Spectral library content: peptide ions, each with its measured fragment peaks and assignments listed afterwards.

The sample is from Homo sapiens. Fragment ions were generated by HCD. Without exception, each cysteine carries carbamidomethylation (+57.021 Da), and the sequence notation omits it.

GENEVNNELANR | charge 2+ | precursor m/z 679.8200
m/z 141.068: 3
m/z 159.078: 3 a2
m/z 181.568: 2
m/z 184.471: 3
m/z 187.072: 17 b2
m/z 226.084: 7 internal-EN-H2O
m/z 244.095: 26 internal-EN
m/z 247.377: 3
m/z 251.022: 3
m/z 256.273: 3
m/z 272.972: 7
m/z 284.010: 4
m/z 289.164: 19 y2
m/z 294.955: 31
m/z 301.117: 16 b3
m/z 306.405: 3
m/z 343.165: 6 internal-NEV
m/z 360.201: 28 y3
m/z 402.166: 6 a4
m/z 413.745: 4
m/z 430.160: 21 b4
m/z 462.054: 4
m/z 473.290: 25 y4
m/z 484.206: 18
m/z 529.234: 5 b5
m/z 602.329: 15 y5
m/z 671.314: 4 precursor-NH3(2+)
m/z 716.372: 36 y6
m/z 813.388: 7 y7-NH3
m/z 830.420: 100 y7
m/z 867.948: 6
m/z 929.489: 46 y8
m/z 1058.525: 15 y9
m/z 1172.584: 12 y10
m/z 1195.703: 4
Confidence in the match: 90%